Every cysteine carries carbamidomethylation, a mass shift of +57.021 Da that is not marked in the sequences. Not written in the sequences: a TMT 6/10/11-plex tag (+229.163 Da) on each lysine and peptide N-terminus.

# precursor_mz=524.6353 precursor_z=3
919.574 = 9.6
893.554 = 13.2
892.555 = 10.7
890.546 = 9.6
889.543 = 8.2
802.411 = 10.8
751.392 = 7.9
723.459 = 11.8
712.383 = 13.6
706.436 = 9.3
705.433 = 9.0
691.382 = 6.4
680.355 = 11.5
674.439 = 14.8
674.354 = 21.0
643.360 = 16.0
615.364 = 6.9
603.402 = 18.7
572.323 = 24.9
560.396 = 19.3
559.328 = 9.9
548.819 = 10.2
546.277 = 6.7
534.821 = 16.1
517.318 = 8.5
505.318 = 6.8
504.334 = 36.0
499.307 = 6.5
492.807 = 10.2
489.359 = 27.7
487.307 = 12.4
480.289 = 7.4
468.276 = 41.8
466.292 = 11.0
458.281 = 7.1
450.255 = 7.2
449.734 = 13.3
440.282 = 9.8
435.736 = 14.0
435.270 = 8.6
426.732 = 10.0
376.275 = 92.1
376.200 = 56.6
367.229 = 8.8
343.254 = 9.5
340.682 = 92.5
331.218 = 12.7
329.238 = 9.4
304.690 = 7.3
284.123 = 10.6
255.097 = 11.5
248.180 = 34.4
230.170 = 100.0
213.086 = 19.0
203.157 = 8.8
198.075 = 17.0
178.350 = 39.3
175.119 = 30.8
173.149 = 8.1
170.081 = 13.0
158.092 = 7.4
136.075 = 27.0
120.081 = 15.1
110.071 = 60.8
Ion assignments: 376.275 is y1 +K | 504.334 is y2 +Q | 603.402 is y3 +V | 674.439 is y4 +A | 331.218 is b1 +T | 468.276 is b2 +H | 680.355 is b4 +PD | 340.682 is b4^2+ | 751.392 is b5 +A | 376.200 is b5^2+ | 449.734 is b6^2+ +F | 487.307 is y2-17 | 440.282 is a2 | 213.086 is int(PD) | 284.123 is int(PDA) | 110.071 is imm H | 120.081 is imm F | 230.170 is intact tag
Proposed peptides: {"THPDAFAVQK": "99%"}
Molecular formula: C66[13C]8H116N16[15N]2O19; Calculated monoisotopic mass: 1570.8873 Da; Precursor mass error: -2.1 ppm; Cleavages seen: 8 of 9; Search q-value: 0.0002; Protein: Uncharacterized protein KIAA1671 (KIAA1671, Q9BY89); Location: 901-910; Organism: Homo sapiens; Precursor neutral mass: 1570.884 Da; Order not fixed by the main ion series: P3-D4

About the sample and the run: The study's record names Homo sapiens and Mus musculus. Conditions of this sample: material: patient-derived xenograft tumor; clinical group: ER-positive breast cancer; fraction: 04. The protein sample was treated with trypsin for digestion. Instrument = LTQ Orbitrap; fragmentation = HCD.